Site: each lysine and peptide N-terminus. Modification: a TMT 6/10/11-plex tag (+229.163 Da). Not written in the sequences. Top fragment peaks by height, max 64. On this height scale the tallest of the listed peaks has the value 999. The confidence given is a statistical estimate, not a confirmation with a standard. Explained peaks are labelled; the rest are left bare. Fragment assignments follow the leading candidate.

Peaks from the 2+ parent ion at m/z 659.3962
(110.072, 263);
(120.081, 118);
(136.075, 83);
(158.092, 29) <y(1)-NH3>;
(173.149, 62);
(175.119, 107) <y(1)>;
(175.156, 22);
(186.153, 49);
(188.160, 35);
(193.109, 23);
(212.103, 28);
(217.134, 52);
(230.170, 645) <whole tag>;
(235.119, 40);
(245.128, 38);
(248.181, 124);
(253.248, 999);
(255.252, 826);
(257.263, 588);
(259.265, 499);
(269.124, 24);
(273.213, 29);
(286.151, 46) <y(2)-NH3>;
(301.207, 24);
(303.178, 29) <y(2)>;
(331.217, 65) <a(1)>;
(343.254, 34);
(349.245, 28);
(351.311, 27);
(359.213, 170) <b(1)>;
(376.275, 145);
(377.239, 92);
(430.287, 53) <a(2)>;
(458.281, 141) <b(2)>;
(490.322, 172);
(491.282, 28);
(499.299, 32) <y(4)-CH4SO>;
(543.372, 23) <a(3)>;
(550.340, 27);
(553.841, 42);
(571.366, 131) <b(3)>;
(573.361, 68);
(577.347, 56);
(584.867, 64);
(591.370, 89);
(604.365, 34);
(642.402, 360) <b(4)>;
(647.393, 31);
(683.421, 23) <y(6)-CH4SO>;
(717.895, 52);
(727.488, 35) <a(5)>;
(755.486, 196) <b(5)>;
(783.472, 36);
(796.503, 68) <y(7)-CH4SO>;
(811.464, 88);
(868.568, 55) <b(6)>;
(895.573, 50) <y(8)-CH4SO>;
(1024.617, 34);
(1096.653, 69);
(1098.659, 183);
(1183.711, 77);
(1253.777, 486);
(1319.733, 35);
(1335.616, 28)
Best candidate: EVIAILM[Oxidation]QR, probability 90%
Formula: C55[13C]4H105N14[15N]O16S | Theoretical neutral mass: 1316.7689 Da | Error: +6.8 ppm | Matched intensity: 28% | Stretches of unproven order: none

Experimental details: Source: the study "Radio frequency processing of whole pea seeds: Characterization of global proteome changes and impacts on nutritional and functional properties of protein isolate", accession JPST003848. Derived from Lathyrus oleraceus subsp. oleraceus. Conditions of this sample: material: seed protein isolate. For digestion, trypsin was used. The experiment used Q Exactive as its mass spectrometer.